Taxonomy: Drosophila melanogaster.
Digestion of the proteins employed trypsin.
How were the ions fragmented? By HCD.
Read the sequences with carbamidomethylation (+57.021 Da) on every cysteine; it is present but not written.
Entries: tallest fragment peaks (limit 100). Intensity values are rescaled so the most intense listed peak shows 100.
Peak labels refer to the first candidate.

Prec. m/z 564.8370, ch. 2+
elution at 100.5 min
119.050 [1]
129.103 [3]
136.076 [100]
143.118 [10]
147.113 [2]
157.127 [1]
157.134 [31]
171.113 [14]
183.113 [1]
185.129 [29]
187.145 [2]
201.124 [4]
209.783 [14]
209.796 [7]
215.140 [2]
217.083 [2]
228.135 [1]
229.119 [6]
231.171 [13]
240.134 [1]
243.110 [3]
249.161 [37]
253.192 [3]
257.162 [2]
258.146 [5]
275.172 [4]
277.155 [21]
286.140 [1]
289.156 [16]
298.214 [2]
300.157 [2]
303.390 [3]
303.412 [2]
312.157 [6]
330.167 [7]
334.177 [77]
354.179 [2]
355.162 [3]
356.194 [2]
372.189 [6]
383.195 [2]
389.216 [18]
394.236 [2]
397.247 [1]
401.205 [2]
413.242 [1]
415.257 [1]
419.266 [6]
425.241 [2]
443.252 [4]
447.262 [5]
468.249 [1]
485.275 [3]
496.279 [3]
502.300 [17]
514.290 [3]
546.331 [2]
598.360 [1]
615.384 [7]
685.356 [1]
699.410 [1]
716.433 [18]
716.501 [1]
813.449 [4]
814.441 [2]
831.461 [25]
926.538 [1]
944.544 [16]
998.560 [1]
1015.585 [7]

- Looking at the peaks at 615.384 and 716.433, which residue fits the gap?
  The difference is 101.049, which corresponds to threonine (T), residue mass 101.048.

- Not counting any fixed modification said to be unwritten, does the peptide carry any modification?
  Modifications to report: none.

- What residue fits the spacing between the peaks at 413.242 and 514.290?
  Delta = 101.048; match: threonine (T) (residue mass 101.048).

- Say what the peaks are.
  129.103: y1-H2O | 147.113: y1 | 157.134: a2 | 185.129: b2 | 257.162: y2-H2O | 258.146: y2-NH3 | 275.172: y2 | 298.214: b3 | 300.157: internal-AID | 312.157: internal-IDT-H2O | 330.167: internal-IDT | 356.194: internal-INQ | 372.189: y3-NH3 | 389.216: y3 | 401.205: internal-AIDT | 413.242: b4 | 443.252: internal-IDTI | 485.275: y4-NH3 | 496.279: b5-H2O | 502.300: y4 | 514.290: b5 | 598.360: y5-NH3 | 615.384: y5 | 699.410: y6-NH3 | 716.433: y6 | 813.449: y7-H2O | 814.441: y7-NH3 | 831.461: y7 | 926.538: y8-H2O | 944.544: y8 | 998.560: y9-NH3 | 1015.585: y9

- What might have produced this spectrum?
  1. LAIDTIINQK [0.99]

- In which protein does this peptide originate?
  ATP synthase subunit alpha, mitochondrial (blw, P35381), residues 220 to 229.

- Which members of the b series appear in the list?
  b2, b3, b4 and b5.

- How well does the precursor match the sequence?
  The computed m/z is 564.8348; the error is therefore +3.9 ppm.

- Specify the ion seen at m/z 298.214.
  m/z 298.214 represents b3, namely the first 3 residues (LAI), charge 1+.